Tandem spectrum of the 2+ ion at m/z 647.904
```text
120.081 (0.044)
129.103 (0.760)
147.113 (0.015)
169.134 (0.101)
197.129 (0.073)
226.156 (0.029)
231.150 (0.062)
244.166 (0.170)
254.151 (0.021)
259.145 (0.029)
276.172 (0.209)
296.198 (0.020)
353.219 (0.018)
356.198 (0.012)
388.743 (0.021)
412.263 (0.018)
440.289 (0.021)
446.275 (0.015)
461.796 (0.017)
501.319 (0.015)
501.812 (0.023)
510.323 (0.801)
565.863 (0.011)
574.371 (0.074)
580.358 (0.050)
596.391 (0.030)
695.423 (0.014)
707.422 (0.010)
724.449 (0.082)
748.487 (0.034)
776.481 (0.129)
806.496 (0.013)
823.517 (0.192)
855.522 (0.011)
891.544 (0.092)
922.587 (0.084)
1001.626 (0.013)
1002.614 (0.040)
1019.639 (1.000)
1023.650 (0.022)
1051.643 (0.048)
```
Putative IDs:
1. FKPVVQRPVPK (99%)
Modified residues: none
Elemental formula: C62H103N17O13
Theoretical neutral mass: 1293.7921 Da
Matched intensity: 90%
Bonds covered: 9 of 10
Protein's organism: Homo sapiens
Measured neutral mass: 1293.793 Da
Residues the ladder does not order: P8-V9
Peak annotations:
  147.113 y1
  244.166 y2
  440.289 y4
  596.391 y5
  724.449 y6
  823.517 y7
  412.263 y7++
  922.587 y8
  461.796 y8++
  1019.639 y9
  510.323 y9++
  574.371 y10++
  276.172 b2
  855.522 b7
  1051.643 b9
  129.103 y1-H2O
  226.156 y2-H2O
  707.422 y6-NH3
  806.496 y7-NH3
  1002.614 y9-NH3
  501.812 y9-NH3++
  565.863 y10-NH3++
  259.145 b2-NH3
  356.198 b3-NH3
  1023.650 a9
  169.134 internal PV-CO
  197.129 internal PV
  296.198 internal PVV
  580.358 internal PVVQR
  120.081 Imm-F

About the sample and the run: Sample: Homo sapiens. Proteolysis was carried out with trypsin. Ion dissociation was performed by HCD.